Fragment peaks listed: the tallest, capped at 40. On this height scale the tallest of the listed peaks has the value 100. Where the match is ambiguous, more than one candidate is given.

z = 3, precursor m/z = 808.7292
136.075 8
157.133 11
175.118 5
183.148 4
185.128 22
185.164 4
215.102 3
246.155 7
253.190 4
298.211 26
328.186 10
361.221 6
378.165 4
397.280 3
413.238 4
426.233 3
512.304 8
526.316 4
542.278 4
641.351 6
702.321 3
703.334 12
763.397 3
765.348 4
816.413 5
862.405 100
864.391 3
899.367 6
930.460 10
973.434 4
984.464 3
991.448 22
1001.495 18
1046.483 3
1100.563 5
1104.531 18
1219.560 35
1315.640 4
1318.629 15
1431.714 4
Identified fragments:
175.118 → y1 +R
246.155 → y2 +A
703.334 → y6
816.413 → y7 +I
930.460 → y8 +N
1001.495 → y9 +A
1100.563 → y10 +V
763.397 → y14^2
215.102 → b2 +VD
378.165 → b3 +Y
899.367 → b8
984.464 → y9-17
542.278 → y10-17^2
426.233 → int. PISQ
136.075 → Y immonium
Best candidate: VDYYGSDVPISQVANINVEDAR
Probability: 99%
Next best: nothing close
Mods: none
Chemical formula: C105H162N28O38
Mass error: +2.2 ppm
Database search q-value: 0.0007
Protein match: Ribosome recycling factor (JAZ07_14415, A0A9E4KE37)
Order not shown by the fragments: V1-D2, Y4-V8, P9-Q12, N17-D20
Another precursor seems to contribute: AILVDLEPGTMDSVR, charge 2, m/z 808.42; its peaks: b2 185.128, b3 298.211, b4 397.280, b5 512.304, y7 765.348, y8 862.405, y9 991.448, y10 1104.531, y11 1219.560, y12 1318.629, y13 1431.714

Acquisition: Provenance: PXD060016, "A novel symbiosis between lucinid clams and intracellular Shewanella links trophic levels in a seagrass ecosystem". Experimental condition: organism: Loripes orbiculatus with symbionts (Candidatus Thiodiazotropha taylori, Shewanella sp.); material: gill tissue; setting: intertidal seagrass sediment. The digest was prepared with trypsin. Instrument: Q Exactive HF, HCD.